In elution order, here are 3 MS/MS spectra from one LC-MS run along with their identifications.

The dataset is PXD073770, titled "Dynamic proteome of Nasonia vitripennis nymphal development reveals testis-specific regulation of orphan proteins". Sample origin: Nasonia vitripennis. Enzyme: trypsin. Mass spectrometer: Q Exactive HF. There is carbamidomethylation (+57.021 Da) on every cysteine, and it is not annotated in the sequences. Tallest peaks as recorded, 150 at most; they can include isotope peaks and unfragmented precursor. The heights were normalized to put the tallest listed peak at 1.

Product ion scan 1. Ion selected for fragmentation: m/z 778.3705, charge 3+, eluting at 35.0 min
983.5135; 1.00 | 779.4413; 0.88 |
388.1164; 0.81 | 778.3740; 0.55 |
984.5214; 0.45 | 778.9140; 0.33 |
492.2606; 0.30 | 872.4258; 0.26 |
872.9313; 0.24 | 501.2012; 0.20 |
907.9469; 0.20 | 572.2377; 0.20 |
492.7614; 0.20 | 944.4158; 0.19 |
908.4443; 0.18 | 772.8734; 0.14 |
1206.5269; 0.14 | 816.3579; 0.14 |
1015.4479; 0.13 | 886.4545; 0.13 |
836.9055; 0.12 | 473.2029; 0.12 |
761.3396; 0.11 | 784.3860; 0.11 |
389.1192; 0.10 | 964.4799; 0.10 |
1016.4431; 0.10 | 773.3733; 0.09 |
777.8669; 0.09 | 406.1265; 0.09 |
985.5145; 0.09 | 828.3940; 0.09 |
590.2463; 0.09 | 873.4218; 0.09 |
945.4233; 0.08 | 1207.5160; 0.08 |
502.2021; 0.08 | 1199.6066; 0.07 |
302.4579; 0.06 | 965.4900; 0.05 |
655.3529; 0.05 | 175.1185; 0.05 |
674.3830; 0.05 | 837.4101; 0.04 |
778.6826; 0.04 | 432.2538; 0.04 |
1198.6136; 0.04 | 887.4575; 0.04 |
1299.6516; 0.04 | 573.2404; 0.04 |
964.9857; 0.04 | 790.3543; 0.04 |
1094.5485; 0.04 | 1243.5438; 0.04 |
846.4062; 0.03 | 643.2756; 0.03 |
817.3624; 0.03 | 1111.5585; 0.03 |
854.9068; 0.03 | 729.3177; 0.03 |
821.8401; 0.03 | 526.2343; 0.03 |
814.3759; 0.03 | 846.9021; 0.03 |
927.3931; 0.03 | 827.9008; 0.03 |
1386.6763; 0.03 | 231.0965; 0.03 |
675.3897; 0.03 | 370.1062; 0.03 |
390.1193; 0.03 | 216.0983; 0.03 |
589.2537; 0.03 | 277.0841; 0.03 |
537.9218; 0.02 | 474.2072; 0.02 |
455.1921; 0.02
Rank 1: EEM[+15.9949]LAAQGTSTSQPPDELKER
Conf.: confident, 99%
Not ruled out: n/a
Formula: C95H157N27O39S | Calculated mass: 2332.0853 Da | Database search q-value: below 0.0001
Annotated peaks:
y1 175.1185
y3 432.2538
y5 674.3830
y7 886.4545
y8 983.5135
y8++ 492.2606
y9 1111.5585
y10 1198.6136
y11 1299.6516
y12 1386.6763
y14++ 772.8734
y15++ 836.9055
y16++ 872.4258
y17++ 907.9469
y18++ 964.4799
b3 406.1265
b5 590.2463
y9-NH3 1094.5485
y15-H2O++ 827.9008
y15-NH3++ 828.3940
b3-H2O 388.1164
b4-H2O 501.2012
b5-H2O 572.2377
b6-H2O 643.2756
a2 231.0965
int. SQ 216.0983
int. EM[+15.9949] 277.0841
b3-H2O M+1 389.1192
b3-H2O M+2 390.1193
y8++ M+1 492.7614
b4-H2O M+1 502.2021
b5-H2O M+1 573.2404
y5 M+1 675.3897
y14++ M+1 773.3733
y15++ M+1 837.4101
y16++ M+1 872.9313
y7 M+1 887.4575
y17++ M+1 908.4443
y18++ M+1 964.9857
y18++ M+2 965.4900
y8 M+1 984.5214

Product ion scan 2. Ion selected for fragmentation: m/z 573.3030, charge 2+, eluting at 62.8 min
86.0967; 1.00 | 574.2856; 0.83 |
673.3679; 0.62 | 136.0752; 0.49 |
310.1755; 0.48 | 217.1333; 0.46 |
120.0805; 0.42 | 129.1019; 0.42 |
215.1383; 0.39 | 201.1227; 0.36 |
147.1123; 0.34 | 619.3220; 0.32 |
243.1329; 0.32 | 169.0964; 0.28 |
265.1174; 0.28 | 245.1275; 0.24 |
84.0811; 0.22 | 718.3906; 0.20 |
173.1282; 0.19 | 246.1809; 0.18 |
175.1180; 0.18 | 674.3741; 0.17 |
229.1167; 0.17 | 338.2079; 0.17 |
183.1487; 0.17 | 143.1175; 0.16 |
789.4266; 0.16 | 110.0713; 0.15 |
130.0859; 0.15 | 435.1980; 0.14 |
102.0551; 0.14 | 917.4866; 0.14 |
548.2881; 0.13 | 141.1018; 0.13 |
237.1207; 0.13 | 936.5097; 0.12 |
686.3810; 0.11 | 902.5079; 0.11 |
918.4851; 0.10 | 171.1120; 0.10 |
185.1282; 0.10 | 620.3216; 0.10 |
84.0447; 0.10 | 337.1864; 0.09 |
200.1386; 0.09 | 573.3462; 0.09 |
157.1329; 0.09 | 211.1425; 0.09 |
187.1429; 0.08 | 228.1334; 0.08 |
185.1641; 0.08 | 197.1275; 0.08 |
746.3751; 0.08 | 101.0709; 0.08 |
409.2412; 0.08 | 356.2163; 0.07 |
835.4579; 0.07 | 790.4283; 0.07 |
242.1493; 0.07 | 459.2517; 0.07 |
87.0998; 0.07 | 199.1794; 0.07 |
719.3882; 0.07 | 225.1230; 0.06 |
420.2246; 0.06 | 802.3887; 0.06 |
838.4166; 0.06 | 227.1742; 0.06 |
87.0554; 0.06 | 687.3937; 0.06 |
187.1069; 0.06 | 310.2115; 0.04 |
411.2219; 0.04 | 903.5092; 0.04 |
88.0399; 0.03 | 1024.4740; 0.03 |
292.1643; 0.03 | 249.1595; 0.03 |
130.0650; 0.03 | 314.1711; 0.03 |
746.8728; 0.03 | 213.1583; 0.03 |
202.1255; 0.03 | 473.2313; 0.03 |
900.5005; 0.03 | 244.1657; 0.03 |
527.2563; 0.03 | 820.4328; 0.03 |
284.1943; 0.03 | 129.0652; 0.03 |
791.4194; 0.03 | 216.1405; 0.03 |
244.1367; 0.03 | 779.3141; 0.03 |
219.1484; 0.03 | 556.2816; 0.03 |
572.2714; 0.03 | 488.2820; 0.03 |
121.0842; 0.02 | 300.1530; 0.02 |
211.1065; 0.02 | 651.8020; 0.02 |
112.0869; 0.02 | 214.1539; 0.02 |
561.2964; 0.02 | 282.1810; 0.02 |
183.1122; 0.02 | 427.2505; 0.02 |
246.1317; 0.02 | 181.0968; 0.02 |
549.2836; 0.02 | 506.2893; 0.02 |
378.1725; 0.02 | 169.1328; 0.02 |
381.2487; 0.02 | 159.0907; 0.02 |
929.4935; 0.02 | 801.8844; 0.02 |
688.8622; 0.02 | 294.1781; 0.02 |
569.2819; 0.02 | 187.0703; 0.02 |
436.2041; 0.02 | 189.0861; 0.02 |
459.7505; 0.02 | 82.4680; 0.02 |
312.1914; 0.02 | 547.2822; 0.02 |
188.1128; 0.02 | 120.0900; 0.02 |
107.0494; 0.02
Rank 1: VEPFPGVCIK
Conf.: fairly confident, 95%
Not ruled out: n/a
Formula: C53H84N12O14S | Calculated mass: 1144.5951 Da | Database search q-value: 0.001 | Source protein: PIH1 domain-containing protein 1 (100122301, A0A7M7GAW4) | Position in protein: 45-54
Annotated peaks:
y1 147.1123
y3 420.2246
y6 673.3679
y6++ 337.1864
y7 820.4328
y8 917.4866
y8++ 459.2517
b2 229.1167
b4 473.2313
y1-H2O 129.1019
y1-NH3 130.0859
b2-H2O 211.1065
a2 201.1227
Imm-E-H2O 84.0447
Imm-K-NH3 84.0811
Imm-L/I 86.0967
Imm-E 102.0551
Imm-F 120.0805
Imm-L/I M+1 87.0998
Imm-F M+1 121.0842
a2 M+1 202.1255
y8++ M+1 459.7505
y6 M+1 674.3741
y8 M+1 918.4851

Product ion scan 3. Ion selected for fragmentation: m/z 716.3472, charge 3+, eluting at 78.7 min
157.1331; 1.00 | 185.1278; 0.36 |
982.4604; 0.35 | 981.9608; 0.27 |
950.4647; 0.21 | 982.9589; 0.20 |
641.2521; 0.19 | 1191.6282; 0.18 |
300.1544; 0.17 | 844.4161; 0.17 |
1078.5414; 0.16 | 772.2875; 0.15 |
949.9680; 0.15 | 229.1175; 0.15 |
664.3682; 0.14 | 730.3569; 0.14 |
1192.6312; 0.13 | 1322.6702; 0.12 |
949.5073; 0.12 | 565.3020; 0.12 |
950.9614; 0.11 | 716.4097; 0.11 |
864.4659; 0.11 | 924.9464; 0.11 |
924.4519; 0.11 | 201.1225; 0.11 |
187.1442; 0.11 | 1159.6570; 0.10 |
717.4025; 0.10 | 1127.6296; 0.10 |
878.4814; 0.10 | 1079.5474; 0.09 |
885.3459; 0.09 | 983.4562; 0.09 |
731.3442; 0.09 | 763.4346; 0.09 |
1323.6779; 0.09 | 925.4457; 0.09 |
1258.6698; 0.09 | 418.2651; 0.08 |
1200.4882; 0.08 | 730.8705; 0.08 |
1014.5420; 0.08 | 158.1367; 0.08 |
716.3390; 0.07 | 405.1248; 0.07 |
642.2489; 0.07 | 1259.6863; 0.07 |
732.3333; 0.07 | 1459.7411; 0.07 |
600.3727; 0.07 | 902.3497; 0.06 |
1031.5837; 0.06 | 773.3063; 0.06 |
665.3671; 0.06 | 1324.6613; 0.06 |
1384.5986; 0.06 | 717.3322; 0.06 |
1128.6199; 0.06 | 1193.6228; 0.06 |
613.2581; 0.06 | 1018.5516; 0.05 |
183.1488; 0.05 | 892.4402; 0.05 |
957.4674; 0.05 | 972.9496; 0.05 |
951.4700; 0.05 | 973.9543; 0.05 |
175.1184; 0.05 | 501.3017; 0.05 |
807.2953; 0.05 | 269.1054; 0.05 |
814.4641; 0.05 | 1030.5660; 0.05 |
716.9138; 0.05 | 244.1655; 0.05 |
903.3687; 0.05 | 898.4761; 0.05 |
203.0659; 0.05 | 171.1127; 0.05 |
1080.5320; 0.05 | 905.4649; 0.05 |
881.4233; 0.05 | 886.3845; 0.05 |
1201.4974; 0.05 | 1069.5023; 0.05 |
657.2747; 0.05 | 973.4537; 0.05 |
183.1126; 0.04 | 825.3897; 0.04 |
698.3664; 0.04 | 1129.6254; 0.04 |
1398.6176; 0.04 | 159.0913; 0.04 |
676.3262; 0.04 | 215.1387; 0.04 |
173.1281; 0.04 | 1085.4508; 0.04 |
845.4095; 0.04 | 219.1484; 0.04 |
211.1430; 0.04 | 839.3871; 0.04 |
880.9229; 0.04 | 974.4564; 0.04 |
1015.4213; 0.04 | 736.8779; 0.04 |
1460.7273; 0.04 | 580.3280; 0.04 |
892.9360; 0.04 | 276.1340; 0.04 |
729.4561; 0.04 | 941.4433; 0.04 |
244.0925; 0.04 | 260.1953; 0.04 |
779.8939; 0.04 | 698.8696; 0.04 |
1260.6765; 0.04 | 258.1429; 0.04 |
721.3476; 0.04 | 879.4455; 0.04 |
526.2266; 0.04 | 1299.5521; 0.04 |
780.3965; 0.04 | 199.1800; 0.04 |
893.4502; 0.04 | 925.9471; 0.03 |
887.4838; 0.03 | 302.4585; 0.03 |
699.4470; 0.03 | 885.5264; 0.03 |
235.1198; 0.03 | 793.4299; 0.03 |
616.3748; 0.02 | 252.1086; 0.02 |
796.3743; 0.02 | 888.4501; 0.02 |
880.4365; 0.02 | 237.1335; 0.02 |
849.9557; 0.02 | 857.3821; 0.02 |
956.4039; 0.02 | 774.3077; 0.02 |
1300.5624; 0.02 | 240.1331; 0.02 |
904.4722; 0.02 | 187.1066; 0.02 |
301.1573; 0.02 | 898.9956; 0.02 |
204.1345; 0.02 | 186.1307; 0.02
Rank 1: ALDSSDVHMIEADVVM[+15.9949]GTLK
Conf.: confident, 99%
Not ruled out: n/a
Formula: C90H151N23O33S2 | Calculated mass: 2146.0286 Da | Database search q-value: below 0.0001 | Source protein: Menorin-like domain-containing protein (100115541, A0A7M7ILL9) | Position in protein: 53-72
Annotated peaks:
y2 260.1953
y4 418.2651
y5 565.3020
y6 664.3682
y7 763.4346
y8 878.4814
y9 949.5073
y10 1078.5414
y11 1191.6282
y12 1322.6702
y13 1459.7411
y13++ 730.3569
y14++ 779.8939
y16++ 880.9229
y17++ 924.4519
y18++ 981.9608
b2 185.1278
b3 300.1544
b9 956.4039
b10 1069.5023
b13 1384.5986
y4-NH3++ 201.1225
y5-CH4SO 501.3017
y6-CH4SO 600.3727
y8-CH4SO 814.4641
y10-CH4SO 1014.5420
y11-CH4SO 1127.6296
y12-CH4SO 1258.6698
y13-CH4SO++ 698.3664
y13-H2O++ 721.3476
y17-CH4SO++ 892.4402
y18-H2O++ 972.9496
a2 157.1331
int. TL-CO 187.1442
int. DS 203.0659
int. TL 215.1387
int. LD 229.1175
int. VH 237.1335
int. HM 269.1054
int. DSSD 405.1248
a2 M+1 158.1367
b2 M+1 186.1307
b3 M+1 301.1573
y6 M+1 665.3671
y13-CH4SO++ M+1 698.8696
y14++ M+1 780.3965
y16++ M+1 881.4233
y17-CH4SO++ M+1 892.9360
y17++ M+1 924.9464
y17++ M+2 925.4457
y17++ M+3 925.9471
y18-H2O++ M+1 973.4537
y18-H2O++ M+2 973.9543
y18-H2O++ M+3 974.4564
y18++ M+1 982.4604
y18++ M+2 982.9589
y18++ M+3 983.4562
y10 M+1 1079.5474
y11 M+1 1192.6312
y12 M+1 1323.6779